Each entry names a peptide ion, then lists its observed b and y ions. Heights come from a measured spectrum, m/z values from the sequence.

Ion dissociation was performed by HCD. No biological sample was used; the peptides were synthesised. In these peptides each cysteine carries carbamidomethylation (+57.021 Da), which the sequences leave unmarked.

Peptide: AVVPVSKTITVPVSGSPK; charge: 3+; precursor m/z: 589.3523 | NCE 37
147.113 [6] y1
171.113 [68] b2
244.166 [35] y2
270.181 [11] b3
331.198 [6] y3
336.190 [32] y7^2+
388.219 [7] y4
475.251 [34] y5
574.320 [15] y6
650.877 [2] y13^2+
671.372 [100] y7
748.938 [7] y15^2+
770.441 [10] y8
782.477 [5] b8
871.488 [20] y9
984.572 [13] y10
1085.620 [20] y11
1213.715 [2] y12
1300.747 [6] y13

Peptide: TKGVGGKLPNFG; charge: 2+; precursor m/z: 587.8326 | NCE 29
223.108 [11] y2
230.150 [74] b2
287.171 [12] b3
337.151 [3] y3
386.240 [20] b4
419.761 [2] b9^2+
434.203 [48] y4
443.261 [3] b5
476.782 [14] b10^2+
500.283 [3] b6
537.309 [27] y11^2+
547.287 [12] y5
550.317 [25] b11^2+
628.378 [6] b7
675.382 [2] y6
732.404 [9] y7
741.462 [20] b8
789.425 [56] y8
838.515 [2] b9
888.494 [12] y9
945.515 [100] y10
952.557 [7] b10

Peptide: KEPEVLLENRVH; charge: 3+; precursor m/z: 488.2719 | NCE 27
156.077 [23] y1
255.145 [3] y2
258.145 [7] b2
263.148 [6] y4^2+
327.670 [6] y5^2+
348.700 [3] b6^2+
384.212 [14] y6^2+
405.242 [1] b7^2+
411.246 [4] y3
440.754 [8] y7^2+
484.240 [6] b4
490.288 [6] y8^2+
525.289 [21] y4
554.809 [4] y9^2+
583.309 [27] b5
603.336 [100] y10^2+
604.835 [7] b10^2+
654.332 [42] y5
667.857 [13] y11^2+
696.393 [21] b6
767.416 [30] y6
809.477 [4] b7
880.500 [10] y7
938.519 [1] b8
979.568 [4] y8